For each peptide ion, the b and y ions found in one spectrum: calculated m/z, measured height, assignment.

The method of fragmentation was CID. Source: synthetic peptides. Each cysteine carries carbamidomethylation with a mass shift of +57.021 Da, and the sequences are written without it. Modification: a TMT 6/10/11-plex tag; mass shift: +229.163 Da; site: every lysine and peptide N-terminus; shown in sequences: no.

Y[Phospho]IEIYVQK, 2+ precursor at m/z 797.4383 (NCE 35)
{376.2757, 490} y1;
{473.1999, 420} b1;
{504.3343, 679} y2;
{504.8000, 90} y6 2+;
{561.3420, 10} y7 2+;
{586.2839, 210} b2;
{603.4027, 539} y3;
{715.3265, 779} b3;
{766.4661, 999} y4;
{828.4106, 639} b4;
{879.5501, 480} y5;
{991.4739, 589} b5;
{1008.5927, 370} y6;
{1090.5424, 529} b6;
{1121.6768, 370} y7;
{1218.6010, 400} b7

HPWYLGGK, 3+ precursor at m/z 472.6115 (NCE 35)
{302.2050, 90} y4 2+;
{325.6842, 270} b3 2+;
{367.2291, 190} b1;
{376.2757, 60} y1;
{383.7367, 70} y5 2+;
{407.2159, 999} b4 2+;
{433.2972, 210} y2;
{464.2819, 859} b2;
{490.3187, 849} y3;
{492.2687, 310} b6 2+;
{520.7794, 30} b7 2+;
{525.3027, 250} y7 2+;
{603.4027, 260} y4;
{650.3612, 100} b3;
{766.4661, 100} y5;
{813.4245, 90} b4

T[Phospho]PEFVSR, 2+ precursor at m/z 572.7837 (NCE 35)
{175.1190, 40} y1;
{262.1510, 20} y2;
{361.2194, 40} y3;
{411.1842, 430} b1;
{508.2370, 140} b2;
{637.2796, 90} b3;
{734.3832, 999} y6;
{784.3480, 30} b4;
{883.4164, 40} b5

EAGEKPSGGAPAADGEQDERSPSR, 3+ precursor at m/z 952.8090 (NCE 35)
{301.6721, 30} y5 2+;
{359.2128, 80} b1;
{366.1934, 120} y6 2+;
{430.2499, 20} b2;
{446.2358, 60} y4;
{487.2714, 70} b3;
{487.7361, 20} y8 2+;
{580.7682, 999} y10 2+;
{602.3369, 60} y5;
{607.8427, 20} b8 2+;
{616.3140, 120} b4;
{636.3535, 30} b9 2+;
{638.2816, 50} y11 2+;
{671.8720, 70} b10 2+;
{673.8002, 20} y12 2+;
{720.3984, 10} b11 2+;
{731.3795, 260} y6;
{755.9169, 40} b12 2+;
{757.8452, 80} y14 2+;
{791.4355, 40} b13 2+;
{821.8745, 30} y16 2+;
{846.4064, 30} y7;
{848.9490, 380} b14 2+;
{850.3851, 30} y17 2+;
{877.4597, 10} b15 2+;
{893.9012, 30} y18 2+;
{942.4276, 40} y19 2+;
{973.5718, 80} b5;
{974.4650, 40} y8;
{1006.0103, 20} b17 2+;
{1063.5238, 659} b18 2+;
{1103.5076, 10} y9;
{1121.0565, 160} y20 2+;
{1128.0450, 80} b19 2+;
{1157.6566, 10} b7;
{1160.5291, 140} y10;
{1185.5778, 30} y21 2+;
{1206.0956, 70} b20 2+;
{1214.0885, 20} y22 2+;
{1214.6781, 50} b8;
{1249.6116, 160} b21 2+;
{1271.6996, 40} b9;
{1341.6541, 190} b23 2+;
{1342.7367, 180} b10;
{1510.8265, 20} b12;
{1581.8636, 10} b13;
{1696.8906, 500} b14;
{1882.9547, 10} b16;
{1883.8478, 20} y19